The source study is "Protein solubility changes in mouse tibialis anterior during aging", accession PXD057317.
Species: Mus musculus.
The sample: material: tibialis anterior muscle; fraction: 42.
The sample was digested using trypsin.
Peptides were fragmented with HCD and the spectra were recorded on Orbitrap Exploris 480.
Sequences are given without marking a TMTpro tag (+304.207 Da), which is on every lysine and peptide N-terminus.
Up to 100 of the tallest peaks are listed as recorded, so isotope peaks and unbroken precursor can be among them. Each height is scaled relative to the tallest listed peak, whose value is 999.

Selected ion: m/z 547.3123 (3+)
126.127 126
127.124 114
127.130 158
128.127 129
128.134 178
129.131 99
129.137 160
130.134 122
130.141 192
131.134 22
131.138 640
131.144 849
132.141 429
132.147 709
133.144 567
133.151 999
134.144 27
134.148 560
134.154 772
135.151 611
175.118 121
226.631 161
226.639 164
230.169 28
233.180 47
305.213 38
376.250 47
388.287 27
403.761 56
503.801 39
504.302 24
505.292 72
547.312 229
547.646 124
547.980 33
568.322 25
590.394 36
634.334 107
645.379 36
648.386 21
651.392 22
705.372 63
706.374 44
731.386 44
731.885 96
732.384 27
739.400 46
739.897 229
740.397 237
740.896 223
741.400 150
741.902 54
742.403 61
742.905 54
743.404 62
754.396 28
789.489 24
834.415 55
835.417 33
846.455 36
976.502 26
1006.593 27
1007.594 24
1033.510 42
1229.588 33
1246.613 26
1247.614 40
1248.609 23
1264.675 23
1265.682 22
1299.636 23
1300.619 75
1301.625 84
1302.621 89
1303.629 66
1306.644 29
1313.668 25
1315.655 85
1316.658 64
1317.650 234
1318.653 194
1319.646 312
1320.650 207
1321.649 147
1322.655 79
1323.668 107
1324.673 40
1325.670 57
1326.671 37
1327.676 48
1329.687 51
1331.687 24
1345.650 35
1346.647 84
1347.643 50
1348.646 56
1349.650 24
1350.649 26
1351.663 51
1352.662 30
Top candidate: AEEAEAQKR
Estimated confidence: 99%
Formula: C57[13C]14H120N16[15N]4O23
Protein match: Plectin (Plec, Q9QXS1)
Stretches of unproven order: A6-Q7
Labelled peaks: reporter = 126.127, reporter = 127.124, reporter = 127.130, reporter = 128.127, reporter = 128.134, reporter = 129.131, reporter = 129.137, reporter = 130.134, reporter = 130.141, reporter = 131.134, reporter = 131.138, reporter = 131.144, reporter = 132.141, reporter = 132.147, reporter = 133.144, reporter = 133.151, reporter = 134.144, reporter = 134.148, reporter = 134.154, reporter = 135.151, y1 = 175.118, cleaved tag = 305.213, b1 = 376.250, y4++ = 403.761, y6++ = 503.801, y6++ isotope = 504.302, b2 = 505.292, precursor+++ = 547.312, precursor+++ isotope = 547.646, precursor+++ 2nd isotope = 547.980, y7++ = 568.322, y2-NH3 = 590.394, b3 = 634.334, b4 = 705.372, b4 isotope = 706.374, y4-NH3 = 789.489, b5 = 834.415, b5 isotope = 835.417, y6 = 1006.593, y6 isotope = 1007.594, b7 = 1033.510, y8 = 1264.675, y8 isotope = 1265.682